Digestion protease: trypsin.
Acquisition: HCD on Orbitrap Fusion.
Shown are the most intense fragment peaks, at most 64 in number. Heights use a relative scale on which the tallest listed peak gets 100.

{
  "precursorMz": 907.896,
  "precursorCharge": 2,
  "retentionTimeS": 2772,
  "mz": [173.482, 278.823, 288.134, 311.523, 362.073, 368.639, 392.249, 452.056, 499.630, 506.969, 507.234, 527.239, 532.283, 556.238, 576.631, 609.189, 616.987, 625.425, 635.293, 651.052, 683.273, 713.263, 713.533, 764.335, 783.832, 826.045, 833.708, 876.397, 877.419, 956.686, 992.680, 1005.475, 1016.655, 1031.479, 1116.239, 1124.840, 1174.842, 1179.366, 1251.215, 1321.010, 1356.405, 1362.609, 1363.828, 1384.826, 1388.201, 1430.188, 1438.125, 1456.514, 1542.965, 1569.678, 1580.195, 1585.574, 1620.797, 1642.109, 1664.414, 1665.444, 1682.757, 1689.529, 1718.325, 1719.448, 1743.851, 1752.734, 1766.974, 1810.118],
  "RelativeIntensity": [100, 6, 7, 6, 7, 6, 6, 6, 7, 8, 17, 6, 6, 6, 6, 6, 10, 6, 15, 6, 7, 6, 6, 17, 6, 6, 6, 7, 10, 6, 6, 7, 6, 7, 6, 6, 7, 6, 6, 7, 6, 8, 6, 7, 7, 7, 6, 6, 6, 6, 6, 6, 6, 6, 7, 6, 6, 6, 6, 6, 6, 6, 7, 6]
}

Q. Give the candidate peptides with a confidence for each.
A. FTGM[+15.9949]NQDQIEQATC[+57.0215]R
Match probability: 99%

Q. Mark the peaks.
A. y6 764.335, y4 507.234, y5 635.293, y7 877.419, y11 1362.609, y8 1005.475, b3-18 288.134, y13^2 783.832